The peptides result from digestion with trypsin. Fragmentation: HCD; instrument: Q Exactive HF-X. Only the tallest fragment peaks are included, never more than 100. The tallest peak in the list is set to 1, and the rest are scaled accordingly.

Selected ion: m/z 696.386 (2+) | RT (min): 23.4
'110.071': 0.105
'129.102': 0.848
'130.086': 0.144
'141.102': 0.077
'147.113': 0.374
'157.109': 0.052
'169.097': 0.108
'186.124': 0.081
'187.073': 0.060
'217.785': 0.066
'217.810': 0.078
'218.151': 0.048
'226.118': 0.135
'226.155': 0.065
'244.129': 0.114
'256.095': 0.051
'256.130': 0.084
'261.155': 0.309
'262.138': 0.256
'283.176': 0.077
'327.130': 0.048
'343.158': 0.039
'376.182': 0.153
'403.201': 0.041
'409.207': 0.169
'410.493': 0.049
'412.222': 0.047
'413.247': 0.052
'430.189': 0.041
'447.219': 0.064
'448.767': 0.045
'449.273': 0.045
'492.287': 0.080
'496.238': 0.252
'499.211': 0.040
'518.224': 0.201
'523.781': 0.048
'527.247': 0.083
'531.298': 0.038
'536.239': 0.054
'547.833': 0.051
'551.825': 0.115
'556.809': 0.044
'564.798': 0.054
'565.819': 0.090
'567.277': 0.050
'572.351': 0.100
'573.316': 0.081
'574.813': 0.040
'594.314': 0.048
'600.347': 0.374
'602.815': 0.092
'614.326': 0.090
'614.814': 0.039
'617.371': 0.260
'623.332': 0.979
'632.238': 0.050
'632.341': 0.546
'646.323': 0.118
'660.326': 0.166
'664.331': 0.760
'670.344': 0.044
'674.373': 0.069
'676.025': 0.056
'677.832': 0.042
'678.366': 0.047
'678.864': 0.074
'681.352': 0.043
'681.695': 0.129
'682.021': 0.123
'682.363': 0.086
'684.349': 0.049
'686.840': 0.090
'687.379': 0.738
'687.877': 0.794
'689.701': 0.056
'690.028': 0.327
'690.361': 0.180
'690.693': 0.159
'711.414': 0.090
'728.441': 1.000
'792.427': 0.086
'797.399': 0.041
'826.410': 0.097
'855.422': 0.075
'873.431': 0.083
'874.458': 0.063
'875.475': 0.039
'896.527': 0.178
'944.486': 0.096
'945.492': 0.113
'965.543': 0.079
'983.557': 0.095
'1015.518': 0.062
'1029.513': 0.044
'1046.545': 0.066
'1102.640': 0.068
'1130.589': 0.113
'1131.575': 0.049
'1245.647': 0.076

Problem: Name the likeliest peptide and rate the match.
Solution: RVTSGVKPASFDK
ID confidence: 0.99
Alternative assignments: none in contention

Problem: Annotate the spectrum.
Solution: y1-H2O+ 129.102 | y1-NH3+ 130.086 | PA-CO internal 141.102 | y1+ 147.113 | PA internal 169.097 | KP internal 226.155 | y2-H2O+ 244.129 | PAS internal 256.130 | y2+ 262.138 | y3+ 409.207 | b8++ 413.247 | b9++ 448.767 | b9++ iso1 449.273 | b10++ 492.287 | y4+ 496.238 | PASFD internal 518.224 | b11-H2O++ 556.809 | b11++ 565.819 | y5+ 567.277 | a6+ 572.351 | b6+ 600.347 | b12-H2O++ 614.326 | b12-NH3++ 614.814 | b12++ 623.332 | y6-H2O+ 646.323 | y6+ 664.331 | parent-H2O++ 687.379 | parent-NH3++ 687.877 | b7-NH3+ 711.414 | b7+ 728.441 | y7+ 792.427 | y8-NH3+ 874.458 | b9+ 896.527 | b10-H2O+ 965.543 | b10+ 983.557 | b12+ 1245.647

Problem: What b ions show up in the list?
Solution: b6, b7, b8, b9, b10, b11 and b12.